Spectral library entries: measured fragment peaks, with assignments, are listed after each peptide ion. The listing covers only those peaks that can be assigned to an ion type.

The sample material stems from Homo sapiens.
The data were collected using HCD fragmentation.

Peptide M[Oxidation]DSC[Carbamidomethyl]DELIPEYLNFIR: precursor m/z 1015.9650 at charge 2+
175.119 [6] = y1
199.072 [2] = b2-CH4SO
227.103 [2] = PE internal
245.076 [2] = DE internal
248.071 [2] = SC[Carbamidomethyl] internal
263.069 [11] = b2
276.064 [2] = C[Carbamidomethyl]D internal
286.104 [2] = b3-CH4SO
332.093 [2] = b3-H2O
350.101 [6] = b3
358.162 [2] = DEL internal
363.096 [3] = DSC[Carbamidomethyl] internal
390.166 [4] = PEY internal
405.106 [3] = C[Carbamidomethyl]DE internal
492.141 [2] = SC[Carbamidomethyl]DE internal
503.251 [2] = IPEY internal
510.135 [2] = b4
518.195 [2] = C[Carbamidomethyl]DEL internal
549.316 [3] = y4
625.157 [4] = b5
662.399 [3] = y5
690.204 [2] = b6-CH4SO
736.189 [3] = b6-H2O
754.202 [4] = b6
803.288 [2] = b7-CH4SO
825.462 [8] = y6
839.292 [2] = a7
849.283 [2] = b7-H2O
867.280 [3] = b7
1034.532 [3] = y8-NH3
1051.557 [100] = y8
1164.640 [18] = y9
1277.724 [9] = y10
1406.769 [4] = y11
1521.800 [6] = y12
1681.818 [4] = y13
Confidence: near certain

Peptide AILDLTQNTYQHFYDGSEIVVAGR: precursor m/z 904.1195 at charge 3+
110.071 [4] = imm H
136.075 [3] = imm Y
157.133 [100] = a2
175.119 [3] = y1
185.128 [69] = b2
201.123 [9] = LD-CO internal
215.139 [4] = LT internal
229.120 [12] = LD internal
232.141 [7] = y2
298.213 [11] = b3
303.178 [11] = y3
342.203 [11] = ILD internal
402.246 [18] = y4
413.238 [35] = b4
498.329 [6] = a5
501.313 [14] = y5
526.324 [8] = b5
614.400 [9] = y6
725.362 [12] = y13^2
743.442 [3] = y7
870.926 [7] = y15^2
871.428 [9] = y15^2 13C
887.501 [35] = y9
921.439 [4] = y16^2
969.963 [4] = y17-NH3^2
978.461 [25] = y17^2
1002.519 [24] = y10
1033.498 [4] = y18-H2O^2
1033.985 [26] = y18-NH3^2
1042.492 [15] = y18^2
1084.014 [7] = y19-H2O^2
1084.516 [14] = y19-NH3^2
1093.022 [56] = y19^2
1141.061 [7] = y20-NH3^2
1149.569 [21] = y20^2
1165.583 [31] = y11
1198.069 [7] = y21-H2O^2
1198.566 [13] = y21-NH3^2
1207.082 [33] = y21^2
1207.574 [64] = y21^2 13C
1254.612 [3] = y22-H2O^2
1255.115 [7] = y22-NH3^2
1263.615 [26] = y22^2
1312.656 [26] = y12
1449.704 [24] = y13
1577.767 [6] = y14
Confidence: near certain

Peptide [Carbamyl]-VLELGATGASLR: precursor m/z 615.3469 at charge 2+
143.082 [26] = b1
175.119 [12] = y1
215.139 [14] = LE-CO internal
216.098 [2] = GAS internal
225.124 [3] = LE-H2O internal
228.170 [4] = a2
230.113 [3] = GAT internal
243.134 [31] = LE internal
256.166 [49] = b2
288.203 [2] = y2
356.218 [4] = LEL internal
357.209 [3] = a3
358.208 [4] = y3-NH3
375.235 [5] = y3
385.208 [32] = b3
446.271 [3] = y4
498.292 [4] = b4
503.293 [21] = y5
555.314 [4] = b5
604.341 [23] = y6
675.378 [16] = y7
714.390 [6] = y8-H2O
715.374 [3] = y8-NH3
732.400 [100] = y8
827.472 [3] = y9-H2O
845.484 [48] = y9
956.518 [6] = y10-H2O
974.527 [24] = y10
1087.611 [13] = y11
Confidence: near certain

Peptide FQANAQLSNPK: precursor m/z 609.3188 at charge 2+
120.081 [100] = imm F
129.102 [11] = y1-H2O
130.086 [6] = y1-NH3
147.113 [12] = y1
244.166 [25] = y2
259.110 [14] = b2-NH3
276.135 [45] = b2
347.170 [5] = b3
358.204 [6] = y3
445.242 [19] = y4
558.326 [11] = y5
600.302 [7] = precursor-H2O^2
686.384 [7] = y6
757.418 [9] = y7
871.469 [22] = y8
942.499 [96] = y9
1053.553 [7] = y10-NH3
Confidence: near certain